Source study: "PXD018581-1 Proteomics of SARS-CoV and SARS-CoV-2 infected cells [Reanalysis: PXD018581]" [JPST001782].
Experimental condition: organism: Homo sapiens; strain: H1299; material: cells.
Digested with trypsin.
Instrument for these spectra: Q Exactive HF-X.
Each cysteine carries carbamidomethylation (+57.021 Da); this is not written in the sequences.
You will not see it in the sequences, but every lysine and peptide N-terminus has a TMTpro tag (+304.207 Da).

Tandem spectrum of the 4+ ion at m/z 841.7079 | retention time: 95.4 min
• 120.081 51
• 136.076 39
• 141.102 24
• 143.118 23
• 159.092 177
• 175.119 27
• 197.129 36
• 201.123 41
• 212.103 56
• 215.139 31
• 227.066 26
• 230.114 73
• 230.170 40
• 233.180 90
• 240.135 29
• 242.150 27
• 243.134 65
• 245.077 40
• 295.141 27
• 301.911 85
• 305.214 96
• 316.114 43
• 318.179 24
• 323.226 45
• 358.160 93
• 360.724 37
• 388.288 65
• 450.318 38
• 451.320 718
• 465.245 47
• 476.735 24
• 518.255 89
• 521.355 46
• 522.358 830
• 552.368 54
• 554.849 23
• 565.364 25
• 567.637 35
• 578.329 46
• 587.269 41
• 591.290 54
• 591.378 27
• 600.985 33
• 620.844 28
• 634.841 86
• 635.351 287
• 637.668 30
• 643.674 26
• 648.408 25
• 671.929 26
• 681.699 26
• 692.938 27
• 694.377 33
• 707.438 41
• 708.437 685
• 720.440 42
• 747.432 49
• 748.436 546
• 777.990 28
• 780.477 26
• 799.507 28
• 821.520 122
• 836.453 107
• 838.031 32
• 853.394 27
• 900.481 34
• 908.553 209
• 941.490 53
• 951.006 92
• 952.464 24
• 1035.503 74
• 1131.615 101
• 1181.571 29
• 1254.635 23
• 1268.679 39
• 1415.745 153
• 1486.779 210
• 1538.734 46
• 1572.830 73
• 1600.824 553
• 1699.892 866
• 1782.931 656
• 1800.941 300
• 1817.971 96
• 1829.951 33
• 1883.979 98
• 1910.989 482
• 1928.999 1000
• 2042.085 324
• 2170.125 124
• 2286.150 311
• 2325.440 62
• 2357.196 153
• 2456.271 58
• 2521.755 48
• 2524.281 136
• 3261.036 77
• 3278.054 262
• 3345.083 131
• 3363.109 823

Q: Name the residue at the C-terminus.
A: K, that is, lysine.

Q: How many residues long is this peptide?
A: It has 25 residues.

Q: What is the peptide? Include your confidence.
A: CLGIPNTAHFANVTQIEDAVSLWAK (99%)

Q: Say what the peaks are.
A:
120.081: immonium F
159.092: immonium W
201.123: internal VT
212.103: internal PN
215.139: internal IE-CO
227.066: internal ED-H2O
230.114: internal TQ
242.150: internal QI
243.134: internal IE
245.077: internal ED
305.214: cleaved tag
316.114: internal EDA
358.160: internal IED
451.320: y1
465.245: b1
522.358: y2
578.329: b2
634.841: b9(2+)
635.351: b3
708.437: y3
720.440: a4
748.436: b4
821.520: y4
908.553: y5
1131.615: b8
1268.679: b9
1415.745: b10
1486.779: b11
1572.830: a12
1600.824: b12
1699.892: b13
1782.931: b14-H2O
1800.941: b14
1910.989: b15-H2O
1928.999: b15
2042.085: b16
2286.150: b18
2357.196: b19
2456.271: b20

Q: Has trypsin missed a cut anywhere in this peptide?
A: Zero.